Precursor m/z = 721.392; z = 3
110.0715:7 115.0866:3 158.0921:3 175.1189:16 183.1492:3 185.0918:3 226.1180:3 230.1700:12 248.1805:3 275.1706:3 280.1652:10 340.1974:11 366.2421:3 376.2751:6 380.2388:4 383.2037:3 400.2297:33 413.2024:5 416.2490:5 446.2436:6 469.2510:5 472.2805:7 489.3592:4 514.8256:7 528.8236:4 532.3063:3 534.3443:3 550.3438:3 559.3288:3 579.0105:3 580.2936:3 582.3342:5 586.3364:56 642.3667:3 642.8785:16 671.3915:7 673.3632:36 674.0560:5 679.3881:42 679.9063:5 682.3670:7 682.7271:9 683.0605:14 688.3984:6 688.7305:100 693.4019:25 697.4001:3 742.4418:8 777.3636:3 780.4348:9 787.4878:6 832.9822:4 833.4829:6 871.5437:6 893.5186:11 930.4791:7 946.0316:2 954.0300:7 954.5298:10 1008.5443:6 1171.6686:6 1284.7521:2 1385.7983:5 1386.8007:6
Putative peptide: (tmt)-YRPLPSIDLTPLS(ph)PQR
Match probability: 99%
Mods: a TMT 6/10/11-plex tag on the N-terminus and phosphorylation on S13 | Elemental formula: C92[13C]4H158N24[15N]O29P | Cleavages seen: 9 of 15 | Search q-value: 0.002 | Precursor neutral mass: 2161.154 Da | Residues the ladder does not order: Y1-R2, P3-L4, P5-S6, P11-S13, P14-Q15
Annotated peaks: 158.0921: y1-NH3+; 175.1189: y1+; 185.0918: PS internal; 226.1180: PQ internal; 230.1700: whole tag; 275.1706: b2++; 340.1974: y6-H3PO4++; 380.2388: b4++; 383.2037: y3-NH3+; 400.2297: y3+; 413.2024: PSID internal; 469.2510: y4-H3PO4+; 472.2805: b6++; 528.8236: b7++; 532.3063: b2-NH3+; 582.3342: y5-H3PO4+; 586.3364: b8++; 642.8785: b9++; 679.3881: y6-H3PO4+; 688.7305: precursor-H3PO4+++; 693.4019: b10++; 742.4418: b4-NH3+; 777.3636: y6+; 780.4348: y7-H3PO4+; 832.9822: b13-H3PO4++; 833.4829: b13-H3PO4++ 13C; 893.5186: y8-H3PO4+; 1008.5443: y9-H3PO4+; 1171.6686: b8+; 1284.7521: b9+; 1385.7983: b10+; 1386.8007: b10+ 13C

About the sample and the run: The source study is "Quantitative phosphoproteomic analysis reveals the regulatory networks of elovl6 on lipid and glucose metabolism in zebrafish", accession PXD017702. Sample species: Danio rerio. Cleaved with trypsin. Spectra were recorded on Q Exactive Plus using HCD fragmentation.